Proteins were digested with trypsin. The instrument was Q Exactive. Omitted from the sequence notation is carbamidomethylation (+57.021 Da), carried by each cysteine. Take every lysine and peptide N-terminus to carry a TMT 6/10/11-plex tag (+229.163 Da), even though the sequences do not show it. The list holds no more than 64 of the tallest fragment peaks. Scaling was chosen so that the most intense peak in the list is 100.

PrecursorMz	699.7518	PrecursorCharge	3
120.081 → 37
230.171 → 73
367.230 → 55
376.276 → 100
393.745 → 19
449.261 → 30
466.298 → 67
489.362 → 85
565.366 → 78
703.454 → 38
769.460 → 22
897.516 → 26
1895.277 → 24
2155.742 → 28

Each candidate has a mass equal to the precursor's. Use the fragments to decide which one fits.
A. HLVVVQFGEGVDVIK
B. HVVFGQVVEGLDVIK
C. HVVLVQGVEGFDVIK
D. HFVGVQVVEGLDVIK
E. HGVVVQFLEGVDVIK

HVVFGQVVEGLDVIK, option B. A count of matched b and y ions gives 4 for A, 9 for B, 6 for C, 7 for D and 4 for E.

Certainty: 99%
Fragment assignments:
* 120.08 = F immonium
* 230.17 = cleaved tag
* 367.23 = b1
* 376.28 = y1
* 449.26 = b6++
* 466.30 = b2
* 489.36 = y2
* 565.37 = b3
* 703.45 = y4
* 769.46 = b5
* 897.52 = b6